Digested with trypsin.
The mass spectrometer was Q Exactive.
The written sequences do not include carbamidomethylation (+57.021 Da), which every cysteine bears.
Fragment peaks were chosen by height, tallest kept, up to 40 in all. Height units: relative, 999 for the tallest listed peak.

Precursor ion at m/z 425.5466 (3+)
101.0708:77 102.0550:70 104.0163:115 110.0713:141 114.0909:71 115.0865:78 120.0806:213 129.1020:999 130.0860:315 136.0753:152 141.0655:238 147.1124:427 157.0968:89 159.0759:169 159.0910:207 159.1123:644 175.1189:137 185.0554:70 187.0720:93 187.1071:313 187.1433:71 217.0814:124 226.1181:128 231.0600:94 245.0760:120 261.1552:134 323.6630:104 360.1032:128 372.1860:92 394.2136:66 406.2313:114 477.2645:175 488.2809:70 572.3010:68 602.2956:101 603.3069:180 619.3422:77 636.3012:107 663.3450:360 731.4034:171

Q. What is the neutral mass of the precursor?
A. Computed: 1273.618 Da. Method: (m/z − 1.00728) × 3.

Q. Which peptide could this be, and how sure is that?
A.
1. ADDELKDVQNK (99%)

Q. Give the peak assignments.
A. 101.0708 Imm-Q; 102.0550 Imm-E; 129.1020 y1-H2O; 130.0860 y1-NH3; 147.1124 y1; 159.0759 a2; 187.0720 b2; 261.1552 y2; 360.1032 int(DDE); 372.1860 y3-NH3; 488.2809 y4; 602.2956 y10²⁺; 603.3069 y5; 731.4034 y6

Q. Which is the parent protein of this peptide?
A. STIM2 (MEDL_51879, A0A8S3U2D4), residues 245 to 255.

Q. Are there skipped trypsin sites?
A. Cleavage was missed after K6, for a total of 1.